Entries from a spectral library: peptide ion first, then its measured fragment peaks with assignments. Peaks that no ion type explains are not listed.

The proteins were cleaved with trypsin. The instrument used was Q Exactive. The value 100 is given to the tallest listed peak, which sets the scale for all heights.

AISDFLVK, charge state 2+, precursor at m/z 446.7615
(120.081 : 73) Imm-F
(129.102 : 11) y1-H2O
(130.086 : 9) y1-NH3
(147.113 : 13) y1
(157.134 : 100) a2
(173.129 : 4) internal IS-CO
(185.129 : 10) b2
(201.124 : 2) internal IS
(203.066 : 10) internal SD
(228.171 : 3) y2-H2O
(233.165 : 7) internal FL-CO
(235.108 : 2) internal DF-CO
(246.181 : 19) y2
(261.160 : 9) internal FL
(263.103 : 4) internal DF
(332.123 : 2) internal SDF-H2O
(350.135 : 73) internal SDF
(359.266 : 6) y3
(376.185 : 3) internal DFL
(463.219 : 26) internal ISDF
(506.335 : 10) y4
(621.362 : 4) y5
(708.393 : 31) y6
Chance of being right: 0.99

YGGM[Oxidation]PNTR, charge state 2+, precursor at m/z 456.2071
(136.076 : 100) Imm-Y
(175.119 : 10) y1
(193.099 : 2) a2
(221.092 : 11) b2
(278.115 : 18) b3
(470.236 : 6) y4-NH3
(487.264 : 45) y4
(627.324 : 13) y6-CH4SO
(684.345 : 43) y7-CH4SO
(748.339 : 5) y7
Chance of being right: 0.98

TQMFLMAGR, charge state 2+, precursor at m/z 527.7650
(101.072 : 26) Imm-Q
(158.092 : 28) y1-NH3
(175.120 : 64) y1
(213.087 : 25) b2-NH3
(230.114 : 73) b2
(303.176 : 18) y3
(392.199 : 21) internal MFL
(434.219 : 32) y4
(547.303 : 26) y5
(694.372 : 55) y6
(825.408 : 100) y7
Chance of being right: 0.99